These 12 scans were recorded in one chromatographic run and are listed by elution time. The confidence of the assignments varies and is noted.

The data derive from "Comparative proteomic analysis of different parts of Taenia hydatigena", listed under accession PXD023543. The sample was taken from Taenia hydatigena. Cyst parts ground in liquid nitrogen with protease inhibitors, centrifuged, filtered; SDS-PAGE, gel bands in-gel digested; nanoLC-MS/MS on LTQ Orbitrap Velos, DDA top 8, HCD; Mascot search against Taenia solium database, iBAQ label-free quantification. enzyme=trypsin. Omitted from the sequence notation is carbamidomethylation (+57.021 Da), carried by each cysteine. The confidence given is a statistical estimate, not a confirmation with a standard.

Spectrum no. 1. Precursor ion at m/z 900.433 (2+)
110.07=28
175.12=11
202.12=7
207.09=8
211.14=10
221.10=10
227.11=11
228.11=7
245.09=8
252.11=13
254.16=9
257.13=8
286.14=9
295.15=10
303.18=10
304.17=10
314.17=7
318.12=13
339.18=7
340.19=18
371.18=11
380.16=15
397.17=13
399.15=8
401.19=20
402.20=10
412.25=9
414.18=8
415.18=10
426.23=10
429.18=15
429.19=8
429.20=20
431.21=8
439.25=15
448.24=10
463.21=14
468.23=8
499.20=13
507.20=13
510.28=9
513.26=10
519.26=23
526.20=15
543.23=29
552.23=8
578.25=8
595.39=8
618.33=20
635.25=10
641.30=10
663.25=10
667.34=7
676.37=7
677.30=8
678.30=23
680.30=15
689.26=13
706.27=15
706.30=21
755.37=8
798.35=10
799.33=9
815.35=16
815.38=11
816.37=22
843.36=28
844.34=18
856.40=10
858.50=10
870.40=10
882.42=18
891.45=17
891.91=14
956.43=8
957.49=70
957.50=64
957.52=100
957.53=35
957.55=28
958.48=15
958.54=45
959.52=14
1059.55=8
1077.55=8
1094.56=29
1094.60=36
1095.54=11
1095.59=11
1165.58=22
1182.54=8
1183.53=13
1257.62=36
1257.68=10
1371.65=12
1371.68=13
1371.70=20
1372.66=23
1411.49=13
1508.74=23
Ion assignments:
| m/z | ion |
|---|---|
| 618.33 | y5 |
| 957.52 | y8 |
| 1094.56 | y9 |
| 1257.62 | y10 |
| 1371.68 | y11 |
| 1508.74 | y12 |
| 221.10 | b2 |
| 429.19 | b4 |
| 543.23 | b5 |
| 706.30 | b6 |
| 843.36 | b7 |
| 1182.54 | b10 |
| 641.30 | b11^2+ |
| 318.12 | y2-17 |
| 431.21 | y3-17 |
| 1077.55 | y9-17 |
| 526.20 | b5-17 |
| 689.26 | b6-17 |
| 678.30 | a6 |
| 891.91 | precursor-17^2+ |
| 340.19 | internal PIE |
| 439.25 | internal PIEV |
| 110.07 | immonium H |
Rank 1: YGAHNYHPIEVALCR
Assignment confidence: 0.99
Mods: only the fixed ones; Molecular formula: C80H118N24O22S; Backbone bonds with an ion: 8 of 14

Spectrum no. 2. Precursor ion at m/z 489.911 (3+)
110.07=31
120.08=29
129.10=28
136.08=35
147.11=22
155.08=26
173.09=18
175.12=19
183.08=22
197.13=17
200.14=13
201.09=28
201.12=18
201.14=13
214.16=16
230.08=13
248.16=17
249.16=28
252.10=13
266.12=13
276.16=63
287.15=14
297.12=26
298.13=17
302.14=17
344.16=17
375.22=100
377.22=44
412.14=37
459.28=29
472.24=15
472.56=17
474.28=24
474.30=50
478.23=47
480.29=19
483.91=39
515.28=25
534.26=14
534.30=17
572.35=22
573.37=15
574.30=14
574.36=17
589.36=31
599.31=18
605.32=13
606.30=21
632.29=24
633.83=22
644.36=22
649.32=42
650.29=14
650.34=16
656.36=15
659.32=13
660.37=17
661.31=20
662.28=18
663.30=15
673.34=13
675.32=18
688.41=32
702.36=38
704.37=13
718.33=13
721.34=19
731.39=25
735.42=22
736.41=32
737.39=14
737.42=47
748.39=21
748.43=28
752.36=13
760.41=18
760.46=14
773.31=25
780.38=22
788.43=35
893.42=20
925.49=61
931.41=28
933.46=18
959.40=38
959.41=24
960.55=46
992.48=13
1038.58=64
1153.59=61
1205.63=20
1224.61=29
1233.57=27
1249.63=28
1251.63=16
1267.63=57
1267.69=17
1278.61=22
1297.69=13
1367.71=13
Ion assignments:
| m/z | ion |
|---|---|
| 147.11 | y1 |
| 276.16 | y2 |
| 375.22 | y3 |
| 474.30 | y4 |
| 660.37 | y5 |
| 788.43 | y6 |
| 925.49 | y7 |
| 1038.58 | y8 |
| 1153.59 | y9 |
| 1267.63 | y10 |
| 201.09 | b2 |
| 661.31 | b11^2+ |
| 129.10 | y1-18 |
| 1249.63 | y10-18 |
| 183.08 | b2-18 |
| 297.12 | b3-18 |
| 412.14 | b4-18 |
| 662.28 | b6-18 |
| 173.09 | a2 |
| 483.91 | precursor-18^3+ |
| 110.07 | immonium H |
Rank 1: EANDLHQWVVEK
Assignment confidence: 0.99
Mods: none; Molecular formula: C65H98N18O21; Backbone bonds with an ion: 10 of 11

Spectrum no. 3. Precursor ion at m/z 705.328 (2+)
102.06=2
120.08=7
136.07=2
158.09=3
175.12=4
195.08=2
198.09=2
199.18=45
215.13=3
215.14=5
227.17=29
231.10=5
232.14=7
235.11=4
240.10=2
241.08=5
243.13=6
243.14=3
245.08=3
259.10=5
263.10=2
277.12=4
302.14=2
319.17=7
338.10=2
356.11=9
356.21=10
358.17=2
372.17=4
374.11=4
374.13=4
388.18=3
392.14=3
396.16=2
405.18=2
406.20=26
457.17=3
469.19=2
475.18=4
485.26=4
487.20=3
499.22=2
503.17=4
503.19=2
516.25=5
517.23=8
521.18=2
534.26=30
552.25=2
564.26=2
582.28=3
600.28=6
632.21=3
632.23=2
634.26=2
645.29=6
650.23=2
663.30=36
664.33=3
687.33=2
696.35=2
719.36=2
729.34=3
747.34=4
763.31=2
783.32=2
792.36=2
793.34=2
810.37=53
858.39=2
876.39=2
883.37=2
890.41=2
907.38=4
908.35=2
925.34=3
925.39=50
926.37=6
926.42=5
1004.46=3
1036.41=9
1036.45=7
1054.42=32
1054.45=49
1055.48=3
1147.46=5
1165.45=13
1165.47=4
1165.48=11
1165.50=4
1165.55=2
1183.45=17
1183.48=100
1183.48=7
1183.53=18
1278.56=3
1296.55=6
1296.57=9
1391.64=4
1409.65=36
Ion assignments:
| m/z | ion |
|---|---|
| 175.12 | y1 |
| 232.14 | y2 |
| 319.17 | y3 |
| 406.20 | y4 |
| 534.26 | y5 |
| 663.30 | y6 |
| 810.37 | y7 |
| 925.39 | y8 |
| 1054.45 | y9 |
| 1183.48 | y10 |
| 1296.57 | y11 |
| 227.17 | b2 |
| 356.21 | b3 |
| 485.26 | b4 |
| 600.28 | b5 |
| 747.34 | b6 |
| 876.39 | b7 |
| 1004.46 | b8 |
| 158.09 | y1-17 |
| 302.14 | y3-17 |
| 516.25 | y5-18 |
| 517.23 | y5-17 |
| 645.29 | y6-18 |
| 792.36 | y7-18 |
| 793.34 | y7-17 |
| 907.38 | y8-18 |
| 1036.41 | y9-18 |
| 1165.48 | y10-18 |
| 1278.56 | y11-18 |
| 582.28 | b5-18 |
| 729.34 | b6-18 |
| 858.39 | b7-18 |
| 199.18 | a2 |
| 719.36 | a6 |
| 1409.65 | precursor |
| 235.11 | internal DF-28 |
| 263.10 | internal DF |
| 277.12 | internal FE |
| 372.17 | internal LEE |
| 405.18 | internal FEQ |
| 102.06 | immonium E |
| 120.08 | immonium F |
Rank 1: LLEEDFEQSSGR
Assignment confidence: 0.99
Mods: none; Molecular formula: C59H92N16O24; Backbone bonds with an ion: 11 of 11

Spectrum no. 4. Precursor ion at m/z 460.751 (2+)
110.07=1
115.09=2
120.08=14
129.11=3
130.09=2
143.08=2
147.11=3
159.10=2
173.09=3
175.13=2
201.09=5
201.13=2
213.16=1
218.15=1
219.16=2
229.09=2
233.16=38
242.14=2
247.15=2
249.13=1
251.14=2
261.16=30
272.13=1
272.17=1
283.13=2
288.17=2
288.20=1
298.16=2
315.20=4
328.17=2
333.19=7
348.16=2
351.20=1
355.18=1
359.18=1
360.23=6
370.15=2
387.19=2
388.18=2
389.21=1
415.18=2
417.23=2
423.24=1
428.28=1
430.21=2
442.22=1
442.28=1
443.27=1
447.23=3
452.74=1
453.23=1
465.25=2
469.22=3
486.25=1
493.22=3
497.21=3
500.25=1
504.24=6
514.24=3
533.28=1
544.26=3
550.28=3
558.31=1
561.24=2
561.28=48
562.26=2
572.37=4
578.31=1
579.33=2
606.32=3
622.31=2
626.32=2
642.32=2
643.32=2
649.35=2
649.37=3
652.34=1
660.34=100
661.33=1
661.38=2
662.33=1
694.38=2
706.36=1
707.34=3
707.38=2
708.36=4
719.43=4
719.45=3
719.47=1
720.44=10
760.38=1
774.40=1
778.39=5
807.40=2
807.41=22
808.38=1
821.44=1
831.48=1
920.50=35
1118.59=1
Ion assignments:
| m/z | ion |
|---|---|
| 147.11 | y1 |
| 333.19 | y2 |
| 447.23 | y3 |
| 561.28 | y5 |
| 660.34 | y6 |
| 807.41 | y7 |
| 261.16 | b2 |
| 360.23 | b3 |
| 130.09 | y1-17 |
| 430.21 | y3-17 |
| 486.25 | y4-18 |
| 643.32 | y6-17 |
| 233.16 | a2 |
| 920.50 | precursor |
| 120.08 | immonium F |
Rank 1: LFVGGNWK
Assignment confidence: 0.98
Mods: none; Molecular formula: C45H65N11O10; Backbone bonds with an ion: 6 of 7

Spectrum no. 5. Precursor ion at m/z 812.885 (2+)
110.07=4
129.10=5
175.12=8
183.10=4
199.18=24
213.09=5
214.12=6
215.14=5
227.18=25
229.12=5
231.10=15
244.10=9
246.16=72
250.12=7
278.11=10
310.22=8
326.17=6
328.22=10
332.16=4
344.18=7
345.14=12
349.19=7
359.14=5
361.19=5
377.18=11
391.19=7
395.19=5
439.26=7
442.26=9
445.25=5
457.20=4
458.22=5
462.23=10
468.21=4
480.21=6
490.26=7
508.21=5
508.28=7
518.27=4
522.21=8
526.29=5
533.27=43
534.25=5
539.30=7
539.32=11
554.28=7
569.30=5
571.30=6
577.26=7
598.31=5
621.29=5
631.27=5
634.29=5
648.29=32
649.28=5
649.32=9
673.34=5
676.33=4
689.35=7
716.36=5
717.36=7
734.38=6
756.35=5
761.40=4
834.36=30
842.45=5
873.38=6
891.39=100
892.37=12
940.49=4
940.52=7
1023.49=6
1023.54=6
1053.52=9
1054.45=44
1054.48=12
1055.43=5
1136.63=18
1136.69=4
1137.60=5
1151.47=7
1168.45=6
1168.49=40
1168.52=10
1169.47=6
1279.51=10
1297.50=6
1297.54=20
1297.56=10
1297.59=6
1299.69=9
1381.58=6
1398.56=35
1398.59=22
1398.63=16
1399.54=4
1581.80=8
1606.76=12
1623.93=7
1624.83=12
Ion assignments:
| m/z | ion |
|---|---|
| 175.12 | y1 |
| 246.16 | y2 |
| 361.19 | y3 |
| 462.23 | y4 |
| 533.27 | y5 |
| 648.29 | y6 |
| 834.36 | y7 |
| 891.39 | y8 |
| 1054.45 | y9 |
| 1168.49 | y10 |
| 1297.54 | y11 |
| 649.28 | y11^2+ |
| 1398.59 | y12 |
| 756.35 | y13^2+ |
| 227.18 | b2 |
| 328.22 | b3 |
| 734.38 | b6 |
| 631.27 | y6-17 |
| 873.38 | y8-18 |
| 1151.47 | y10-17 |
| 1381.58 | y12-17 |
| 310.22 | b3-18 |
| 439.26 | b4-18 |
| 554.28 | b5-17 |
| 716.36 | b6-18 |
| 717.36 | b6-17 |
| 199.18 | a2 |
| 213.09 | internal TE-18 |
| 231.10 | internal TE |
| 278.11 | internal NY |
| 345.14 | internal TEN |
| 359.14 | internal GWD |
| 458.22 | internal LTEN |
| 508.21 | internal TENY |
Rank 1: ILTENYGWDATDAR
Assignment confidence: 0.99
Mods: none; Molecular formula: C71H105N19O25; Backbone bonds with an ion: 13 of 13

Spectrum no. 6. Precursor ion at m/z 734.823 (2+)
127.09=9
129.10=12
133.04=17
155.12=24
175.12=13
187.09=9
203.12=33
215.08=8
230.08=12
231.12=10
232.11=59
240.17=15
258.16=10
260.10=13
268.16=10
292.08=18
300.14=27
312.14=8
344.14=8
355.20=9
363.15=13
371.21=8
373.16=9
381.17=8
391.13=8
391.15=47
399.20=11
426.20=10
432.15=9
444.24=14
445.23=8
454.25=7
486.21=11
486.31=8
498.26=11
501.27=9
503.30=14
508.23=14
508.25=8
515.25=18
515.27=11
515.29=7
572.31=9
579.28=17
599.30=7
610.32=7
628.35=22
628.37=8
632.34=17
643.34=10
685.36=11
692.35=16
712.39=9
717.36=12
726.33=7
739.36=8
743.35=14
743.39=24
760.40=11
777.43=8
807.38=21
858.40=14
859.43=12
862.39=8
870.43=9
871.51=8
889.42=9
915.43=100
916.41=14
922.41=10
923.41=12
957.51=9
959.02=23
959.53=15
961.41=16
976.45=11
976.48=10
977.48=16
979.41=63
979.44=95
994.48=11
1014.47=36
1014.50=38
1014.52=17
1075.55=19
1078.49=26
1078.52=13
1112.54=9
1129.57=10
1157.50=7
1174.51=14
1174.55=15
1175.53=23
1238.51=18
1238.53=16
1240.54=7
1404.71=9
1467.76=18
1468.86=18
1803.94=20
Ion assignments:
| m/z | ion |
|---|---|
| 175.12 | y1 |
| 508.23 | y3 |
| 579.28 | y4 |
| 692.35 | y5 |
| 807.38 | y6 |
| 922.41 | y7 |
| 979.44 | y8 |
| 1078.49 | y9 |
| 1238.53 | y10 |
| 391.15 | b3 |
| 961.41 | b9 |
| 444.24 | y3-64 |
| 515.27 | y4-64 |
| 743.39 | y6-64 |
| 1014.50 | y9-64 |
| 203.12 | a2 |
| 363.15 | a3 |
| 344.14 | internal DDI |
| 371.21 | internal IAW |
| 432.15 | internal CVGD |
| 133.04 | immonium C(cam) |
Rank 1: VMCVGDDIAWM(+15.99)R
Assignment confidence: 0.98
Mods: oxidation on M11; Molecular formula: C61H97N17O19S3; Backbone bonds with an ion: 9 of 11

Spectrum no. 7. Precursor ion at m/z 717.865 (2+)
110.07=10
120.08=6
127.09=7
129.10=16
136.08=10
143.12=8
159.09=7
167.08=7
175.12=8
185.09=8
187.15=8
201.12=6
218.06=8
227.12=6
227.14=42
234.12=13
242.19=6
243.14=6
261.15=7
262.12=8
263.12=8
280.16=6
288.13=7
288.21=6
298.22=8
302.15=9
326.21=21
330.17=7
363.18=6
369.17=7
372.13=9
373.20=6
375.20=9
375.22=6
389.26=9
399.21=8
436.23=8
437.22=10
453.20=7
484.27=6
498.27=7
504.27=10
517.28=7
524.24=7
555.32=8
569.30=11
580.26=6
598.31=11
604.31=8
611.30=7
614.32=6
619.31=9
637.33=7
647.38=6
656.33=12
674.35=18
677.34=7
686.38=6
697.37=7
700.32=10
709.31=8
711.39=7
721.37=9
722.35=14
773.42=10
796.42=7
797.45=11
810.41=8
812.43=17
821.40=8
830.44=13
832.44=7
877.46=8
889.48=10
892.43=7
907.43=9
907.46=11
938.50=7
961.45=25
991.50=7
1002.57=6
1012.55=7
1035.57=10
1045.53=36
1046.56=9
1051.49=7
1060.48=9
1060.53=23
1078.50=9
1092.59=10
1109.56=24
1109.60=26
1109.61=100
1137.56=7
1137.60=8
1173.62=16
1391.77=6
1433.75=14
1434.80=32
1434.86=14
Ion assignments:
| m/z | ion |
|---|---|
| 175.12 | y1 |
| 288.21 | y2 |
| 389.26 | y3 |
| 619.31 | y5 |
| 961.45 | y8 |
| 1060.53 | y9 |
| 1173.62 | y10 |
| 262.12 | b2 |
| 375.20 | b3 |
| 700.32 | b6-17 |
| 234.12 | a2 |
Rank 1: NFIVDQVDDTLR
Assignment confidence: 0.90
Mods: none; Molecular formula: C62H99N17O22; Backbone bonds with an ion: 7 of 11

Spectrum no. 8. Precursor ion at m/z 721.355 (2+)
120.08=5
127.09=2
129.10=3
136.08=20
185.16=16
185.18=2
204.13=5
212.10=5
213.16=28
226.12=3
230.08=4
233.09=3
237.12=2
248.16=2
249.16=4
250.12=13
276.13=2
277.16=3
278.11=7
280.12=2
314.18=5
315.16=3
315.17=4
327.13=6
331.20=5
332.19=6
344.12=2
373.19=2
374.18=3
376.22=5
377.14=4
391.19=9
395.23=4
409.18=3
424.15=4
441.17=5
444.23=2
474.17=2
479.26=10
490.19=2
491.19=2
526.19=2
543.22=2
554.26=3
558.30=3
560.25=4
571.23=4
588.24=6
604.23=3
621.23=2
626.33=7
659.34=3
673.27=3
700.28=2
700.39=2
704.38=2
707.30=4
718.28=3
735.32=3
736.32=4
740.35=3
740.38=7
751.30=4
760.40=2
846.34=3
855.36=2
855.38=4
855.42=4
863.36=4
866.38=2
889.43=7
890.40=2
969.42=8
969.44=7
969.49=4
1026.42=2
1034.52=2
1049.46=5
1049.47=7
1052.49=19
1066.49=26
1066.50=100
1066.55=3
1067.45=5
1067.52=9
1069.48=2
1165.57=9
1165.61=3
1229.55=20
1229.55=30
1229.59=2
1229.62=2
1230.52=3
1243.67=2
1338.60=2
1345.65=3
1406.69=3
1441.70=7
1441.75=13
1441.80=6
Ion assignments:
| m/z | ion |
|---|---|
| 204.13 | y2 |
| 332.19 | y3 |
| 479.26 | y4 |
| 626.33 | y5 |
| 740.38 | y6 |
| 855.38 | y7 |
| 969.44 | y8 |
| 1066.50 | y9 |
| 1229.55 | y10 |
| 213.16 | b2 |
| 376.22 | b3 |
| 129.10 | y1-18 |
| 314.18 | y3-18 |
| 315.17 | y3-17 |
| 1049.46 | y9-17 |
| 185.16 | a2 |
| 212.10 | internal PN |
| 276.13 | internal FQ |
| 327.13 | internal PND |
| 344.12 | internal NDN |
| 377.14 | internal DNF |
| 409.18 | internal NFF |
| 490.19 | internal YPND |
| 491.19 | internal NDNF |
| 588.24 | internal PNDNF |
| 120.08 | immonium F |
| 136.08 | immonium Y |
Rank 1: VLYPNDNFFQGK
Assignment confidence: 0.99
Mods: none; Molecular formula: C68H96N16O19; Backbone bonds with an ion: 9 of 11

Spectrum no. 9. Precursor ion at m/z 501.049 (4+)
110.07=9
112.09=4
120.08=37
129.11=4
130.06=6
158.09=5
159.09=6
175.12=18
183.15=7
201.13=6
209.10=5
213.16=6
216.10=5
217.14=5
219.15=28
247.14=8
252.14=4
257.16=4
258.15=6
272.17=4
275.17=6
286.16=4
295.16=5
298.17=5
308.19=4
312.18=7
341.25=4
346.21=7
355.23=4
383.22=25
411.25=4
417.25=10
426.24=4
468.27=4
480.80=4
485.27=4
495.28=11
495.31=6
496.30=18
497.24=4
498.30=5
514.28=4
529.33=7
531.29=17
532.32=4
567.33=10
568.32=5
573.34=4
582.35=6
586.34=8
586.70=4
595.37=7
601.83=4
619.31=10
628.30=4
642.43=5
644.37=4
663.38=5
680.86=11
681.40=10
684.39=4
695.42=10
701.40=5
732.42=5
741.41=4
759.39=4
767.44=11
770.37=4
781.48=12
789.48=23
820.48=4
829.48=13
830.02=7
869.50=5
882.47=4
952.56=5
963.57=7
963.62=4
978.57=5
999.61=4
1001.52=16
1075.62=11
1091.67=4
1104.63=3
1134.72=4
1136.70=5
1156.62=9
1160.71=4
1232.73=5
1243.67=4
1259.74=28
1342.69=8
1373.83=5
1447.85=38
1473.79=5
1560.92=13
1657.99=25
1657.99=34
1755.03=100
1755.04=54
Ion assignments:
| m/z | ion |
|---|---|
| 312.18 | y2 |
| 383.22 | y3 |
| 496.30 | y4 |
| 567.33 | y5 |
| 767.44 | y7 |
| 963.57 | y9 |
| 1447.85 | y13 |
| 1560.92 | y14 |
| 1657.99 | y15 |
| 1755.04 | y16 |
| 247.14 | b2 |
| 158.09 | y1-17 |
| 820.48 | y15-18^2+ |
| 869.50 | y16-17^2+ |
| 219.15 | a2 |
| 308.19 | internal PPL |
| 695.42 | internal PLSQIR |
| 110.07 | immonium H |
| 120.08 | immonium F |
Rank 1: VFPPLSQIRPVSLAIAHR
Assignment confidence: 0.99
Mods: none; Molecular formula: C93H153N27O22; Backbone bonds with an ion: 10 of 17

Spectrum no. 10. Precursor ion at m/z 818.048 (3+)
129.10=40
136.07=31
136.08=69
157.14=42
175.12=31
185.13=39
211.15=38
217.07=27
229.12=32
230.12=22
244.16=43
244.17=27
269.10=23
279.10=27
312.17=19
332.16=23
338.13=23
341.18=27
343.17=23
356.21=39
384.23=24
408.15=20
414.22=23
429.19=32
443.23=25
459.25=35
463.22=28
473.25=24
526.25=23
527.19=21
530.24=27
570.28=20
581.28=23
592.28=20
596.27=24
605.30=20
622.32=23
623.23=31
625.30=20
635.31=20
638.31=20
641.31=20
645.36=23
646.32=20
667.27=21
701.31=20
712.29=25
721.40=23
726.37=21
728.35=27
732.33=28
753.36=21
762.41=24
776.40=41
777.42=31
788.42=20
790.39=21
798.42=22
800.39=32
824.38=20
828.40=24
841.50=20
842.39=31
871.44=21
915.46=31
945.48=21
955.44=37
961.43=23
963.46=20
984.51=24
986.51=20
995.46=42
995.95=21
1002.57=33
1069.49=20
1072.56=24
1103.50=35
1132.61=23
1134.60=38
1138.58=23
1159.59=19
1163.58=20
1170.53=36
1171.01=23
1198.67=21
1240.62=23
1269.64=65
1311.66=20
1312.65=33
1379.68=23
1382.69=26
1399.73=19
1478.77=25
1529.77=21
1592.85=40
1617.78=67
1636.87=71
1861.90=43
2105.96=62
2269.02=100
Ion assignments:
| m/z | ion |
|---|---|
| 244.16 | y2 |
| 459.25 | y4 |
| 645.36 | y6 |
| 776.40 | y7 |
| 1002.57 | y9 |
| 1617.78 | y14 |
| 995.46 | y17^2+ |
| 185.13 | b2 |
| 463.22 | b4 |
| 129.10 | y1-18 |
| 341.18 | y3-17 |
| 1269.64 | y11-17 |
| 635.31 | y11-17^2+ |
| 800.39 | y14-18^2+ |
| 963.46 | y17-64^2+ |
| 157.14 | a2 |
Rank 1: IAYDEGWMAEHM(+15.99)LIMSVTNPK
Assignment confidence: 0.65
Alternatives: IAYDEGWM(+15.99)AEHMLIMSVTNPK 0.25

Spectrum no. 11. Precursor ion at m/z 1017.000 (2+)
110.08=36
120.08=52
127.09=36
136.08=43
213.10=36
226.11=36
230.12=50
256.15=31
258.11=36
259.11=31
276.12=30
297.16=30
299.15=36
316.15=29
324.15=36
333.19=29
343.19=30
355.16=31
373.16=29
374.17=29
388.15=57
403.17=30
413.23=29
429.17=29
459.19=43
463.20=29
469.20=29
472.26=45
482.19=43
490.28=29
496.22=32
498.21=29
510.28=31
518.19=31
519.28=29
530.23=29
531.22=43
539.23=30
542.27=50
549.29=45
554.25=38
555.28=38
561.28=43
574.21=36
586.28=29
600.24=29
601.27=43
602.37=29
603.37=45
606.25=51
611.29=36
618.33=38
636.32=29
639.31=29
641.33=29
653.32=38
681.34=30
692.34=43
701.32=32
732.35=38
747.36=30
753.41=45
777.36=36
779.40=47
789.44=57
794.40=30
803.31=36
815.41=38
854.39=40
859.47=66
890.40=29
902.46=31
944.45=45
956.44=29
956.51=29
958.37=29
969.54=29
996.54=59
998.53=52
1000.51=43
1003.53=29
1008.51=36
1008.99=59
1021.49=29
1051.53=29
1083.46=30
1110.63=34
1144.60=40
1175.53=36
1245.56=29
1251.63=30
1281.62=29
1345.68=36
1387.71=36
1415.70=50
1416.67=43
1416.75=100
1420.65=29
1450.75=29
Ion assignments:
| m/z | ion |
|---|---|
| 602.37 | y5 |
| 859.47 | y7 |
| 996.54 | y8 |
| 1415.70 | y12 |
| 779.40 | y14^2+ |
| 258.11 | b2 |
| 890.40 | b9 |
| 1245.56 | b12 |
| 472.26 | y4-17 |
| 944.45 | y17-17^2+ |
| 388.15 | b3-17 |
| 459.19 | b4-17 |
| 530.23 | b5-17 |
| 601.27 | b6-17 |
| 230.12 | a2 |
Rank 1: QEFAAAANSFHAWLQSVR
Assignment confidence: 0.90
Mods: none; Molecular formula: C92H133N27O26; Backbone bonds with an ion: 8 of 17

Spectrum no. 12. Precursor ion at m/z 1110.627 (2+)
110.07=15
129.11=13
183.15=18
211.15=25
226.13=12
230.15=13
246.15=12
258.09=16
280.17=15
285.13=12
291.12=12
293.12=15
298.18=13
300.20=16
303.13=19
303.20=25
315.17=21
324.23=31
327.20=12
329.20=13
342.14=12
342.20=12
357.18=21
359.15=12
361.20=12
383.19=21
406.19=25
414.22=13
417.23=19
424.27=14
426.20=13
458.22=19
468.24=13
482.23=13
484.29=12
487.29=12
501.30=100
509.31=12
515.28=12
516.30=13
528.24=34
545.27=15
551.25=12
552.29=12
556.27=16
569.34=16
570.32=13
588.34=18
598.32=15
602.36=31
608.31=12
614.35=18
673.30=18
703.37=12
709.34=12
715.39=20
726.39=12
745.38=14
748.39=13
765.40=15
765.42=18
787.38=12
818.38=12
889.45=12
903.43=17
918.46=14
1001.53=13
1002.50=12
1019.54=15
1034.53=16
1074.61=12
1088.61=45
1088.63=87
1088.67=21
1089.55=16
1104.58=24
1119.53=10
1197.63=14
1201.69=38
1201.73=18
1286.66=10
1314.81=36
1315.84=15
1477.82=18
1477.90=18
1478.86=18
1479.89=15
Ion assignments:
| m/z | ion |
|---|---|
| 303.20 | y3 |
| 501.30 | y5 |
| 602.36 | y6 |
| 765.42 | y7 |
| 1088.63 | y10 |
| 1201.73 | y11 |
| 1314.81 | y12 |
| 300.20 | b3 |
| 614.35 | b6 |
| 1019.54 | b9 |
| 748.39 | y7-17 |
| 1001.53 | b9-18 |
| 1002.50 | b9-17 |
| 298.18 | internal PTV |
| 303.13 | internal TSN |
| 324.23 | internal LLP |
| 487.29 | internal YLLP |
| 588.34 | internal PLIYT |
Rank 1: VVTSNLEYLLPLIYTPTVGK
Assignment confidence: 0.90
Mods: none; Molecular formula: C105H170N22O30; Backbone bonds with an ion: 9 of 19